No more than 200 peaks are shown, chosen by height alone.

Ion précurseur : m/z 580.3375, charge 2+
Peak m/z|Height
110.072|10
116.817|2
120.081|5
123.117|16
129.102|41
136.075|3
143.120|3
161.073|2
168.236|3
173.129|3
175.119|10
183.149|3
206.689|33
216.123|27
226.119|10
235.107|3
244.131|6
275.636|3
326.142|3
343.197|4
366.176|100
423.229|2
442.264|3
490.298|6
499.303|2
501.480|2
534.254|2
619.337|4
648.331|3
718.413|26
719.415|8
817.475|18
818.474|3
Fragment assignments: 175.119 y_1; 343.197 b_3; 442.264 b_4; 490.298 y_4; 619.337 y_5; 718.413 y_6; 719.415 y_6 M+1; 817.475 y_7; 818.474 y_7 M+1
Putative peptide: VDKVVEITTR, high, 99%
Formula: C50H90N14O17 | Monoisotopic mass: 1158.6608 Da | Intensity explained: 22% | Cleavages seen: 5 of 9 | Protein: Cysteine synthase (PF1858, Q8TZW7) | Position in protein: 202-211 | Residues the ladder does not order: V1-K3, I7-T9

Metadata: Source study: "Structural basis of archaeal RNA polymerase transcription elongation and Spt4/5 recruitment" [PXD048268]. Organism(s): Pyrococcus furiosus. Sample details: material: His-tag affinity eluate from cell lysate; genotype: His-tagged rpoD (RNA polymerase subunit D); treatment: pulldown bait: His-tagged RNA polymerase; time: 12 hours growth; medium: half-strength SME with yeast extract, peptone, pyruvate; setting: 95 °C, anaerobic. Peptides were produced with trypsin as the protease. Tandem mass spectra were obtained on Q Exactive HF.